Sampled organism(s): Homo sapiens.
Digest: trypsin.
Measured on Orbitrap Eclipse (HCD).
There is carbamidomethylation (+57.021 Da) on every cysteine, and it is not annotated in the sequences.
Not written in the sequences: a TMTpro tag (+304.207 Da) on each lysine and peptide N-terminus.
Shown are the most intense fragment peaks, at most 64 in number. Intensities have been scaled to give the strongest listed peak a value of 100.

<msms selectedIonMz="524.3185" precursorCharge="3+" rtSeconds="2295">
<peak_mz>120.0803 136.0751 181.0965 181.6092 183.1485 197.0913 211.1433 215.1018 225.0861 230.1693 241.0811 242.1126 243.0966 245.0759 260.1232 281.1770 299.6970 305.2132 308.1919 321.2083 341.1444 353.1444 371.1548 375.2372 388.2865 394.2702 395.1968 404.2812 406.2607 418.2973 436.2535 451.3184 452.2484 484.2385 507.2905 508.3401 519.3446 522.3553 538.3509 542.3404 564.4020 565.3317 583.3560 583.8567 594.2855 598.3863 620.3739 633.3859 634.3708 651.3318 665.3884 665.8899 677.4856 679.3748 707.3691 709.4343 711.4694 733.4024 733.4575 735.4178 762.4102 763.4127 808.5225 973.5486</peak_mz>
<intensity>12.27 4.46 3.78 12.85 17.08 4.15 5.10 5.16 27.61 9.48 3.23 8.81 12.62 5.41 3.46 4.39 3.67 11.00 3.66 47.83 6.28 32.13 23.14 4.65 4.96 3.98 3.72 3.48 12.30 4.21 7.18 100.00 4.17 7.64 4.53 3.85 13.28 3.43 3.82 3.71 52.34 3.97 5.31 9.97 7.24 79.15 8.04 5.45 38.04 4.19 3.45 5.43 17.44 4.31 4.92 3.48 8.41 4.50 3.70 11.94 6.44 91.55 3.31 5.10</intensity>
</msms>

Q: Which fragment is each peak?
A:
m/z 451.3184: y(1)
m/z 598.3863: y(2)
m/z 299.6970: y(2)++
m/z 711.4694: y(3)
m/z 808.5225: y(4)
m/z 406.2607: b(1)
m/z 519.3446: b(2)
m/z 634.3708: b(3)
m/z 763.4127: b(4)
m/z 973.5486: b(6)
m/z 735.4178: a(4)
m/z 183.1485: int. PI-CO
m/z 211.1433: int. PI
m/z 245.0759: int. DE
m/z 120.0803: imm. F
m/z 305.2132: intact tag

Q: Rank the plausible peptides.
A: TIDEPIFK
Chance of being right: 90%